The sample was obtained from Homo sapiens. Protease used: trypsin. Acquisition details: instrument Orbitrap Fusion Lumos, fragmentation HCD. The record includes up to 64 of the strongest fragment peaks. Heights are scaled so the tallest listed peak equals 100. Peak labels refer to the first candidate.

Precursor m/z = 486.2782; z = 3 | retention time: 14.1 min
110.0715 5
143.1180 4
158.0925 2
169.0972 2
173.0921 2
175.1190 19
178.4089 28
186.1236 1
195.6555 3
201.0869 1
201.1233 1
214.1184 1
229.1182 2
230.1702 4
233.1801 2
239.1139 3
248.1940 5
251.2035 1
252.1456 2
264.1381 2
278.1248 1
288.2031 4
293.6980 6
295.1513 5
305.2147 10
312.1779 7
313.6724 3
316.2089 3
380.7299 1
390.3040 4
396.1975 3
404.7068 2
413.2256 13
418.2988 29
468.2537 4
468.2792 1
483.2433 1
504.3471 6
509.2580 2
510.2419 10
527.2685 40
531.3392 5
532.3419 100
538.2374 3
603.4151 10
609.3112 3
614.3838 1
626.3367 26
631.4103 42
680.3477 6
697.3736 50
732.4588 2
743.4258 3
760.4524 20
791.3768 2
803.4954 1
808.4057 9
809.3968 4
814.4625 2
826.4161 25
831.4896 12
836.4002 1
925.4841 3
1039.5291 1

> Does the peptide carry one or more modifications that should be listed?
Yes. Modification entry: a TMTpro tag on the N-terminus.

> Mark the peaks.
m/z 175.1190: y1 +R
m/z 312.1779: y2 +H
m/z 413.2256: y3 +T
m/z 527.2685: y4 +N
m/z 264.1381: y4++
m/z 626.3367: y5 +V
m/z 313.6724: y5++
m/z 697.3736: y6 +A
m/z 826.4161: y7 +E
m/z 925.4841: y8 +V
m/z 1039.5291: y9 +N
m/z 418.2988: b1 +[+304.2071]-L
m/z 532.3419: b2 +N
m/z 631.4103: b3 +V
m/z 760.4524: b4 +E
m/z 831.4896: b5 +A
m/z 158.0925: y1-NH3
m/z 295.1513: y2-NH3
m/z 396.1975: y3-NH3
m/z 509.2580: y4-H2O
m/z 510.2419: y4-NH3
m/z 609.3112: y5-NH3
m/z 680.3477: y6-NH3
m/z 808.4057: y7-H2O
m/z 809.3968: y7-NH3
m/z 404.7068: y7-H2O++
m/z 614.3838: b3-NH3
m/z 743.4258: b4-NH3
m/z 814.4625: b5-NH3
m/z 390.3040: a1
m/z 504.3471: a2
m/z 603.4151: a3
m/z 732.4588: a4
m/z 803.4954: a5
m/z 173.0921: int(EA-CO)
m/z 186.1236: int(NV-CO)
m/z 201.0869: int(EA)
m/z 201.1233: int(VE-CO)
m/z 214.1184: int(NV)
m/z 229.1182: int(VE)
m/z 239.1139: int(TH)
m/z 110.0715: imm H
m/z 305.2147: whole tag

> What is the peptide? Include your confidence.
[+304.2071]-LNVEAVNTHR
Probability: 99%

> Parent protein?
6-phosphofructo-2-kinase/fructose-2,6-bisphosphatase 1 (PFKFB1, P16118), residues 439 to 448 (other genes whose proteins hold it: 1).